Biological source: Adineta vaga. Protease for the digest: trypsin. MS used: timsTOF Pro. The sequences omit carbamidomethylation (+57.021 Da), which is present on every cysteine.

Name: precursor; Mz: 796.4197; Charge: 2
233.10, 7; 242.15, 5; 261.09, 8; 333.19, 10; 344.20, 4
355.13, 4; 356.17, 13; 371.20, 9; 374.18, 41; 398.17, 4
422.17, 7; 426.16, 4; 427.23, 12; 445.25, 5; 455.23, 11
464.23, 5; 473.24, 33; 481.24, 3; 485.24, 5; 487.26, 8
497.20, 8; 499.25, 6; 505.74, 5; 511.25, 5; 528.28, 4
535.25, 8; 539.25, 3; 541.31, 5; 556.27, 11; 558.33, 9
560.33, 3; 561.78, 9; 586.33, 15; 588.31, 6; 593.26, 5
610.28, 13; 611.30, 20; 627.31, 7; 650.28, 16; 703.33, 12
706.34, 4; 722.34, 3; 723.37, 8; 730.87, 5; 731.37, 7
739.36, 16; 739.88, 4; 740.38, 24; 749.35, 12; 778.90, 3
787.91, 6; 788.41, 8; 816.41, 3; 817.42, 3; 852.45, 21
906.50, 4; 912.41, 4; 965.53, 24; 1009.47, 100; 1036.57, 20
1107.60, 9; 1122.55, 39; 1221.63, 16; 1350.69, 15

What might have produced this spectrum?
LQENAALLQFMWK
Certainty: firm
Lower-ranked matches: none found

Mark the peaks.
b(2) 242.15
y(2) 333.19
b(3) 371.20
y(3) 464.23
b(4) 485.24
a(5) 528.28
b(5)-NH3 539.25
b(5) 556.27
QFMW internal 593.26
b(6)-NH3 610.28
y(4) 611.30
b(6) 627.31
y(5)-NH3 722.34
b(7)-NH3 723.37
y(12)-H2O^2 730.87
y(12)-NH3^2 731.37
y(5) 739.36
y(12)^2 739.88
parent-NH3^2 787.91
parent-NH3^2+i 788.41
y(6) 852.45
y(7) 965.53
y(8) 1036.57
y(9) 1107.60
y(10) 1221.63
y(11) 1350.69